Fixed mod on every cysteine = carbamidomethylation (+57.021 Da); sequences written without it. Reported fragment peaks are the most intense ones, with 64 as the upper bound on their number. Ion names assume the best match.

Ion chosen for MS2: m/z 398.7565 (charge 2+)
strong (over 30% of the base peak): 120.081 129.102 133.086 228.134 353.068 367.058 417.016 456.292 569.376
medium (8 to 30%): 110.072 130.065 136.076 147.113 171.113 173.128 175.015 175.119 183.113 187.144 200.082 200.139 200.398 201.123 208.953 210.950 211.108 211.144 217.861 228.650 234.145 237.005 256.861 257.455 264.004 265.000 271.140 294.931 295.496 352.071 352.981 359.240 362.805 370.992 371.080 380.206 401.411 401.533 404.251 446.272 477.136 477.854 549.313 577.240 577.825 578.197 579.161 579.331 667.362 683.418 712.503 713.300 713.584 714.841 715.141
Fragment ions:
ion	m/z
y1	175.119
a2	200.139
b2-NH3	211.108
b2	228.134
y4++	228.650
y3	359.240
y4	456.292
y5	569.376
y6	683.418
ID: LNLPLAR
Certainty: 0.95
Modifications: none | Chemical formula: C36H65N11O9 | Calculated mass: 795.4967 Da | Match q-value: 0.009 | Taxon: Phaffia rhodozyma | Measured neutral mass: 795.498 Da | Stretches of unproven order: L5-A6

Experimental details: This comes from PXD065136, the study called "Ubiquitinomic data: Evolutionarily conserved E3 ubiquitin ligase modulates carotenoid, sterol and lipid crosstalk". Biological source: Phaffia rhodozyma. Experimental condition: strain: CBS 6938; genotype: wild type; material: cells; time: 12 h culture; extract: K-ε-GG ubiquitin remnant peptide enrichment. Cleavage enzyme: trypsin. The spectra come from Q Exactive HF-X, and fragmentation was by HCD.